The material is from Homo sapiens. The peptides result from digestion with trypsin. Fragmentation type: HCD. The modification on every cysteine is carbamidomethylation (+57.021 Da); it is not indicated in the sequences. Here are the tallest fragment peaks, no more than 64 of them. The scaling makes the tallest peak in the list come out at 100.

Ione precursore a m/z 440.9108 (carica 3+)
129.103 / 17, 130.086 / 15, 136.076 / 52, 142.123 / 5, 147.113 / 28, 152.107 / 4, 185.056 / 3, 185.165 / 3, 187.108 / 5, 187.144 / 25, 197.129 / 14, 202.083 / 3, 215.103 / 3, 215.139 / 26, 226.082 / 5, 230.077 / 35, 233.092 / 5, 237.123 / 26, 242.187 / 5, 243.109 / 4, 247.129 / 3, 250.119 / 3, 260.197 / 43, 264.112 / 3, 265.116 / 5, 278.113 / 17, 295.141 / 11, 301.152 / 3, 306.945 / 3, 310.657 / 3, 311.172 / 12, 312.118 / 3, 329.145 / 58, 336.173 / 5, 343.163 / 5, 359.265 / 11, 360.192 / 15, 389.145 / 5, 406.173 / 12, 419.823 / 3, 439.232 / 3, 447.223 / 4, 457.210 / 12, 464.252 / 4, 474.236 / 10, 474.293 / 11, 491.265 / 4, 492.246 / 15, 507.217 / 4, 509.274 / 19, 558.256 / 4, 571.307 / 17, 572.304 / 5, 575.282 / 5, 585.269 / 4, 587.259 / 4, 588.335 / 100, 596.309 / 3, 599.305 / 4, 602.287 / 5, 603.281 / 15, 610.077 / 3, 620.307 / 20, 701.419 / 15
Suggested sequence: LTYNQINDVIK 0.99
Modifications: none
Formula: C59H97N15O19
Calculated mass: 1319.7085 Da
Intensity explained: 81%
Bond coverage: 8 of 10
Stretches of unproven order: L1-T2, Y3-N4
Fragment annotation: y1-H2O+ 129.103; y1-NH3+ 130.086; imm. Y 136.076; y1+ 147.113; internal DV-CO 187.108; a2+ 187.144; b2-H2O+ 197.129; internal ND-CO 202.083; internal DV 215.103; b2+ 215.139; internal ND 230.077; internal TY-CO 237.123; y2-H2O+ 242.187; internal NQ 243.109; internal YN-CO 250.119; y2+ 260.197; internal TY 265.116; internal YN 278.113; internal NDV 329.145; internal IND 343.163; y3+ 359.265; b3-H2O+ 360.192; internal YNQ 406.173; a4+ 464.252; b4-H2O+ 474.236; y4+ 474.293; b4+ 492.246; internal TYNQ 507.217; y5-NH3+ 571.307; y5+ 588.335; b5-H2O+ 602.287; b5-NH3+ 603.281; b5+ 620.307; y6+ 701.419